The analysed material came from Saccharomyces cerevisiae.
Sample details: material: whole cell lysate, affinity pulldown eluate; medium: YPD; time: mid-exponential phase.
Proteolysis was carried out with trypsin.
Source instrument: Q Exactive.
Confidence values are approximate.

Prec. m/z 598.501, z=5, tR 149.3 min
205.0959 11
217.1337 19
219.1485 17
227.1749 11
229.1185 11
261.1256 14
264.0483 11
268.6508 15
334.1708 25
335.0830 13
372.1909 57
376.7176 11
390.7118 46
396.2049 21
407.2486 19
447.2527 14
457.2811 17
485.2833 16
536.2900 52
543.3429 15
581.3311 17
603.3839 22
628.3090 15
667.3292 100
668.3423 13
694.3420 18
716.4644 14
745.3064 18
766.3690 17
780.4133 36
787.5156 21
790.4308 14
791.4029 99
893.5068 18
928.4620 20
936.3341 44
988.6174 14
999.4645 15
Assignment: LRHEMILVC[Methylthio]NAIQHDLQHPNEYIR (0.90)
Modified residues: methylthio (MMTS) blocking on C9 | Theoretical neutral mass: 2987.4681 Da | Explained intensity: 62% | Backbone bonds with an ion: 9 of 23 | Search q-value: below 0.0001 | Taxon: Saccharomyces cerevisiae
Interpreted peaks: 227.17: IL internal, 229.12: DL internal, 264.05: C[Methylthio]N internal, 268.65: b4(2+), 334.17: b5(2+), 335.08: C[Methylthio]NA internal, 390.71: b6(2+), 396.20: y6(2+), 407.25: b3, 447.25: b7(2+), 457.28: MILV internal, 536.29: b4, 628.31: b10(2+), 667.33: b5, 694.34: y5, 766.37: y12-18(2+), 780.41: b6, 791.40: y6, 893.51: b7, 928.46: y7